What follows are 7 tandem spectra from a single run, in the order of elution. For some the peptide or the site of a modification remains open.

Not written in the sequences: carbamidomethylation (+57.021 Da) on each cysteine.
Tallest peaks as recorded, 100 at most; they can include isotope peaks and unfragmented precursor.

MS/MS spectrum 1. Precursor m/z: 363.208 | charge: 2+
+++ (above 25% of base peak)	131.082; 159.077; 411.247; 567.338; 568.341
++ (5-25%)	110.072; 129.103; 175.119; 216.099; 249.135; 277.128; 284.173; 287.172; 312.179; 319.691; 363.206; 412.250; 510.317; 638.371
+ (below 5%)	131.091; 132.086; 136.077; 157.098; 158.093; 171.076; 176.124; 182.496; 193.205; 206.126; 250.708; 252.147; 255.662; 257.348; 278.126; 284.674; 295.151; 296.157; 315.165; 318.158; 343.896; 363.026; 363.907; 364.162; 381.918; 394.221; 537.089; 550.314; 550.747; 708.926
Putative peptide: SAGVVHR
Match confidence: very high, 99%
Formula: C30H52N12O9; Share of listed intensity explained: 89%
Assignments:
mz,ion
110.072,Imm-H
129.103,internal GV-CO
131.082,a2
132.086,a2 isotope
157.098,internal GV
158.093,y1-NH3
159.077,b2
175.119,y1
176.124,y1 isotope
216.099,b3
255.662,y4 2+
284.173,y5 2+
284.674,y5 2+ isotope
287.172,a4
295.151,y2-NH3
312.179,y2
315.165,b4
319.691,y6 2+
363.206,p 2+
394.221,y3-NH3
411.247,y3
412.250,y3 isotope
510.317,y4
550.314,y5-NH3
567.338,y5
568.341,y5 isotope
638.371,y6

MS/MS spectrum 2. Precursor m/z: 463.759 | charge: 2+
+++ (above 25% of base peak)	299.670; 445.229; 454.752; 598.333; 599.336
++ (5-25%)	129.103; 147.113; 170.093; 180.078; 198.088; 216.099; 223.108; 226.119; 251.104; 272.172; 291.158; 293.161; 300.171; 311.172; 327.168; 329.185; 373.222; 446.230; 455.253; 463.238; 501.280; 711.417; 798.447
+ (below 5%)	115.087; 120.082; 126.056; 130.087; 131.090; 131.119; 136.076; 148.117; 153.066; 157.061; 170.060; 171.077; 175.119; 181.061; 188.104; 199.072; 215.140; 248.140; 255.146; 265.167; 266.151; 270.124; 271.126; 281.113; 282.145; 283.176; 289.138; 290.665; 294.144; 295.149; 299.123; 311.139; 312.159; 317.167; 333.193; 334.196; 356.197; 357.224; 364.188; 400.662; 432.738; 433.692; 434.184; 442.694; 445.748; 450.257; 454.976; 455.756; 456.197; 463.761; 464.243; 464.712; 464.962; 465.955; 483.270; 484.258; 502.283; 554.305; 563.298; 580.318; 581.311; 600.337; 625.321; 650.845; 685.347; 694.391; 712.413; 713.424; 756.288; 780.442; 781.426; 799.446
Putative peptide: QSLPQTPR
Match confidence: very high, 99%
Formula: C39H67N13O13; Share of listed intensity explained: 67%
Assignments:
mz,ion
175.119,y1
188.104,a2
198.088,b2-H2O
199.072,b2-NH3
216.099,b2
226.119,internal PQ
255.146,y2-NH3
272.172,y2
290.665,y5-H2O 2+
291.158,y5-NH3 2+
299.670,y5 2+
300.171,y5 2+ isotope
311.172,b3-H2O
312.159,b3-NH3
327.168,internal PQT
329.185,b3
356.197,y3-NH3
373.222,y3
454.752,p-H2O 2+
455.253,p-H2O 2+ isotope
455.756,p-H2O 2+ 2nd isotope
463.761,p 2+
483.270,y4-H2O
484.258,y4-NH3
501.280,y4
502.283,y4 isotope
580.318,y5-H2O
581.311,y5-NH3
598.333,y5
599.336,y5 isotope
600.337,y5 2nd isotope
694.391,y6-NH3
711.417,y6
780.442,y7-H2O
781.426,y7-NH3
798.447,y7
799.446,y7 isotope

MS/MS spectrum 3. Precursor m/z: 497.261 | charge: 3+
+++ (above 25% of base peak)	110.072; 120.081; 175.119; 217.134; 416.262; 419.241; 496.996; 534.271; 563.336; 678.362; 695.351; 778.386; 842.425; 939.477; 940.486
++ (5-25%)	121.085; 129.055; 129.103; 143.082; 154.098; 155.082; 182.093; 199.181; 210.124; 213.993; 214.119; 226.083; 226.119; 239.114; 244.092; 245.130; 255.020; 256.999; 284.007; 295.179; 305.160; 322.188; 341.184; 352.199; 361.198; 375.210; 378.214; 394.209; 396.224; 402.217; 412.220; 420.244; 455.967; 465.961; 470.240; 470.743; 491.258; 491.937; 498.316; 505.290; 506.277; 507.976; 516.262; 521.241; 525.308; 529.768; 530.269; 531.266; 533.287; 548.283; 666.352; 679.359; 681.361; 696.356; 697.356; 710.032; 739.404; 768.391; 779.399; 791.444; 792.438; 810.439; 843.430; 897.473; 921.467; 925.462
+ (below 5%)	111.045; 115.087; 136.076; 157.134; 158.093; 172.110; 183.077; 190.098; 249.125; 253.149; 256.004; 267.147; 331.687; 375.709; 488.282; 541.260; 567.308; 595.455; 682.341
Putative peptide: QALTHPFFEPFR
Match confidence: very high, 99%
Formula: C72H100N18O17; Share of listed intensity explained: 58%
Assignments:
mz,ion
110.072,Imm-H
120.081,Imm-F
121.085,Imm-F isotope
158.093,y1-NH3
172.110,a2
175.119,y1
182.093,b2-H2O
183.077,b2-NH3
210.124,y3 2+
217.134,internal PF-CO
239.114,internal TH
245.130,internal PF
267.147,b5-H2O 2+
295.179,b3-H2O
305.160,y2-NH3
322.188,y2
352.199,internal LTH
396.224,b4-H2O
402.217,y3-NH3
419.241,y3
420.244,y3 isotope
470.240,y7 2+
470.743,y7 2+ isotope
491.258,p-H2O 3+
521.241,internal PFFE
529.768,y8-H2O 2+
530.269,y4-H2O
533.287,b5-H2O
534.271,b5-NH3
548.283,y4
681.361,y11 2+
695.351,y5
696.356,y5 isotope
697.356,y5 2nd isotope
778.386,b7-NH3
842.425,y6
843.430,y6 isotope
921.467,y7-H2O
925.462,b8-NH3
939.477,y7
940.486,y7 isotope

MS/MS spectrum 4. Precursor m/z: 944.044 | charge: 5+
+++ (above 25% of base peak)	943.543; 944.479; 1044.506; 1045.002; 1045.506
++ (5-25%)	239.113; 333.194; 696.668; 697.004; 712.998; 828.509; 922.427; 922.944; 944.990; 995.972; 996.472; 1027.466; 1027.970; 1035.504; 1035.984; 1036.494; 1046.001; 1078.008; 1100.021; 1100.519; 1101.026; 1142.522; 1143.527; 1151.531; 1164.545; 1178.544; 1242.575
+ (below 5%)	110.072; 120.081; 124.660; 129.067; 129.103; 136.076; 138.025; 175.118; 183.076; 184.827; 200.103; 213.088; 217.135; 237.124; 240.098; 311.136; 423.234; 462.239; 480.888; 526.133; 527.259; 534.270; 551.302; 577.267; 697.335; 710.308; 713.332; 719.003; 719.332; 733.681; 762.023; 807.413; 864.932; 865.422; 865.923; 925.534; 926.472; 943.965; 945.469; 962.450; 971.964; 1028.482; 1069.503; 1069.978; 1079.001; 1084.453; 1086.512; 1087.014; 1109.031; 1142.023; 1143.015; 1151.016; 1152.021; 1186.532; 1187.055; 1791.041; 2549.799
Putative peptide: QALTHPFFEPFRDPEEETEAQQ[Deamidated]PFDDSLEHEKLTVDEWK
Match confidence: low, 60%
Lower-ranked matches: QALTHPFFEPFRDPEEETEAQ[Deamidated]QPFDDSLEHEKLTVDEWK - very low, 15%; QALTHPFFEPFRDPEEETEAQQPFDDSLEHEKLTVDEWK selected as M+1 - very low, 15%
Assignments (top candidate):
mz,ion
110.072,Imm-H
120.081,Imm-F
129.103,y1-H2O
183.076,b2-NH3
200.103,b2
213.088,internal DP
239.113,internal TH
333.194,y2
423.234,internal ALTH
462.239,y3
527.259,b9-H2O 2+
534.270,b5-NH3
551.302,b5
577.267,y4
696.668,y17 3+
697.004,y17 3+ isotope
697.335,y17 3+ 2nd isotope
807.413,y13 2+
864.932,y14 2+
922.427,y15 2+
962.450,b16-H2O 2+
995.972,y16 2+
996.472,y16 2+ isotope
1027.466,b17-NH3 2+
1027.970,b17-NH3 2+ isotope
1035.504,y17-H2O 2+
1035.984,b17 2+
1036.494,b17 2+ isotope
1044.506,y17 2+
1045.002,y17 2+ isotope
1045.506,y17 2+ 2nd isotope
1046.001,y17 2+ 3rd isotope
1078.008,b18-NH3 2+
1086.512,b18 2+
1087.014,b18 2+ isotope
1100.021,y18-H2O 2+
1100.519,y18-H2O 2+ isotope
1101.026,y18-H2O 2+ 2nd isotope
1109.031,y18 2+
1142.023,b19-H2O 2+
1142.522,b19-NH3 2+
1143.015,b19-NH3 2+ isotope
1151.016,b19 2+
1151.531,b10-NH3
1164.545,y19-NH3 2+
1186.532,b20 2+

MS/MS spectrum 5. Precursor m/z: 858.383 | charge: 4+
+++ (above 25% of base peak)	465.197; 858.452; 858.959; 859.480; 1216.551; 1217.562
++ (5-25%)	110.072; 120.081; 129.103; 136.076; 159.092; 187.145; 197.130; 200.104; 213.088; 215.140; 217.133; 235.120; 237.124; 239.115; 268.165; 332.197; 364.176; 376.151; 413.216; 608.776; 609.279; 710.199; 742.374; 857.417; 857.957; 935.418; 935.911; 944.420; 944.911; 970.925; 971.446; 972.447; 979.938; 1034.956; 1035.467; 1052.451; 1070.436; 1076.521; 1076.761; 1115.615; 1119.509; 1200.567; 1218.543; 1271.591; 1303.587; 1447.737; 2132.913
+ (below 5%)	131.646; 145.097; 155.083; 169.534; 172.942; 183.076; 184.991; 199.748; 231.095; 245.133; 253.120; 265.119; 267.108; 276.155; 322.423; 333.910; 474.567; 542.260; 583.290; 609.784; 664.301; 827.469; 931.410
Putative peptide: HPFFEPFRDPEEETEAQQPFDDSLEHEK
Match confidence: high, 90%
Formula: C153H212N38O53; Share of listed intensity explained: 34%
Assignments:
mz,ion
110.072,Imm-H
120.081,Imm-F
129.103,y1-H2O
235.120,b2
276.155,y2
364.176,b3-H2O
413.216,y3
542.260,y4
608.776,y10 2+
609.279,y10 2+ isotope
609.784,y10 2+ 2nd isotope
664.301,y11-NH3 2+
742.374,y6
935.418,b15-H2O 2+
935.911,b15-H2O 2+ isotope
944.420,b15 2+
970.925,b16-H2O 2+
972.447,y8
979.938,b16 2+
1034.956,b17-H2O 2+
1035.467,b17-NH3 2+
1052.451,b26 3+
1119.509,y9
1216.551,y10
1217.562,y10 isotope

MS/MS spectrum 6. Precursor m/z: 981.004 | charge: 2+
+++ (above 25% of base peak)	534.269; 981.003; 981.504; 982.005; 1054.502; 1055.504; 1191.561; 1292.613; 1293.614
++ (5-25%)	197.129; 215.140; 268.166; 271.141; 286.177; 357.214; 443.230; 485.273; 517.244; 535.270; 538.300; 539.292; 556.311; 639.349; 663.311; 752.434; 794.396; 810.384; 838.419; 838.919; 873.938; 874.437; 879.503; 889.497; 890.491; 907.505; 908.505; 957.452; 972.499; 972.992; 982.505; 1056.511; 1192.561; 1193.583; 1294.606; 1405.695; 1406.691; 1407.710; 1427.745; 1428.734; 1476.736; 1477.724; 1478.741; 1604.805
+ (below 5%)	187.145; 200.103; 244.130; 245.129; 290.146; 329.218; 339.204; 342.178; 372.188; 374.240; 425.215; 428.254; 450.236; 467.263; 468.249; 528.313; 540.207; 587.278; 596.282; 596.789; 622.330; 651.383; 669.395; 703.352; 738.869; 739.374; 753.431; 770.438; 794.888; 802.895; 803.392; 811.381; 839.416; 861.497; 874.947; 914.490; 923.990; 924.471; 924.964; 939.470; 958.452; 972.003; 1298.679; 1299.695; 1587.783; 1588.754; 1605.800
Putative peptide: LTAAQALTHPFFEPFRD
Match confidence: very high, 99%
Formula: C92H133N23O25; Share of listed intensity explained: 89%
Assignments:
mz,ion
187.145,a2
197.129,b2-H2O
200.103,internal AQ
215.140,b2
244.130,internal TAA
245.129,internal PF
268.166,b3-H2O
271.141,internal AAQ
286.177,b3
290.146,y2
329.218,a4
339.204,b4-H2O
342.178,internal AAQA
357.214,b4
372.188,internal TAAQ
467.263,b5-H2O
468.249,b5-NH3
485.273,b5
517.244,y4-NH3
528.313,a6
534.269,y4
535.270,y4 isotope
538.300,b6-H2O
556.311,b6
587.278,y9-H2O 2+
596.282,y9 2+
651.383,b7-H2O
663.311,y5
669.395,b7
703.352,y11 2+
738.869,y12 2+
739.374,y12 2+ isotope
752.434,b8-H2O
753.431,b8-H2O isotope
770.438,b8
802.895,y13 2+
803.392,y13 2+ isotope
810.384,y6
811.381,y6 isotope
838.419,y14 2+
838.919,y14 2+ isotope
839.416,y14 2+ 2nd isotope
873.938,y15 2+
874.437,y15 2+ isotope
874.947,y15 2+ 2nd isotope
879.503,a9
889.497,b9-H2O
907.505,b9
908.505,b9 isotope
914.490,b16 2+
924.471,y16 2+
957.452,y7
958.452,y7 isotope
972.003,p-H2O 2+
972.499,p-NH3 2+
972.992,p-NH3 2+ isotope
981.003,p 2+
981.504,p 2+ isotope
982.005,p 2+ 2nd isotope
982.505,p 2+ 3rd isotope
1054.502,y8
1055.504,y8 isotope
1056.511,y8 2nd isotope
1191.561,y9
1192.561,y9 isotope
1292.613,y10
1293.614,y10 isotope
1294.606,y10 2nd isotope
1298.679,b12
1405.695,y11
1406.691,y11 isotope
1427.745,b13
1476.736,y12
1604.805,y13
1605.800,y13 isotope

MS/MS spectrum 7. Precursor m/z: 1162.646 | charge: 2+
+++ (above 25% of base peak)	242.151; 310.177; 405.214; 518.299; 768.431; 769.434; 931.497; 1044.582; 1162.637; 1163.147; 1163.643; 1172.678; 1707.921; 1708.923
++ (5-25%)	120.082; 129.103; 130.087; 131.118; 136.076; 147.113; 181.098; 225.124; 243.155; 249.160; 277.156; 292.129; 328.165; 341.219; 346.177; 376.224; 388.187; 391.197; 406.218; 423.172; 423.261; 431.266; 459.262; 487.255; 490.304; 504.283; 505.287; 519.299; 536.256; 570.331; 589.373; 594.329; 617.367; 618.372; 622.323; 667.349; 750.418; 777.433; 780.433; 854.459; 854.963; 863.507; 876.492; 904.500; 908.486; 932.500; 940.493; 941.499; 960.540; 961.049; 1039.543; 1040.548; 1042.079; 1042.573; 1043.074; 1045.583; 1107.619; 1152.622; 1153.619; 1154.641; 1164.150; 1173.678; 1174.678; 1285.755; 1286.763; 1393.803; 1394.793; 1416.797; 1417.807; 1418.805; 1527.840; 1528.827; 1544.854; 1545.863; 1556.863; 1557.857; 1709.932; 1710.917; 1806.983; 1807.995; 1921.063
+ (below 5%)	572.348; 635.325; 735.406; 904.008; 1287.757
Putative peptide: IQYLVYQMLKLGKYIHSAGV
Match confidence: low, 60%
Lower-ranked matches: IQYLVYQMLKGLKYIHSAGV - very low, 15%; anything else - very low, 25%
Assignments (top candidate):
mz,ion
136.076,Imm-Y
225.124,b2-NH3
242.151,b2
243.155,b2 isotope
249.160,internal YL-CO
277.156,internal YL
292.129,internal QY
376.224,internal YLV
388.187,b3-NH3
391.197,internal VYQ
405.214,b3
406.218,b3 isotope
423.172,internal YQM
490.304,a4
504.283,internal QYLV
505.287,internal QYLV isotope
518.299,b4
519.299,b4 isotope
536.256,internal YQML
589.373,a5
617.367,b5
618.372,b5 isotope
780.433,b6
854.459,y15 2+
854.963,y15 2+ isotope
904.008,y16 2+
908.486,b7
931.497,y9
932.500,y9 isotope
960.540,y17 2+
961.049,y17 2+ isotope
1039.543,b8
1040.548,b8 isotope
1042.079,y18 2+
1042.573,y18 2+ isotope
1043.074,y18 2+ 2nd isotope
1044.582,y10
1045.583,y10 isotope
1152.622,b9
1153.619,b9 isotope
1162.637,p 2+
1163.147,p 2+ isotope
1163.643,p 2+ 2nd isotope
1164.150,p 2+ 3rd isotope
1172.678,y11
1173.678,y11 isotope
1174.678,y11 2nd isotope
1285.755,y12
1286.763,y12 isotope
1287.757,y12 2nd isotope
1393.803,b11
1416.797,y13
1417.807,y13 isotope
1418.805,y13 2nd isotope
1527.840,y14-NH3
1544.854,y14
1545.863,y14 isotope
1707.921,y15
1708.923,y15 isotope
1709.932,y15 2nd isotope
1806.983,y16
1807.995,y16 isotope

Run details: In terms of species, the sample is from Homo sapiens. MS/MS fragmentation: HCD.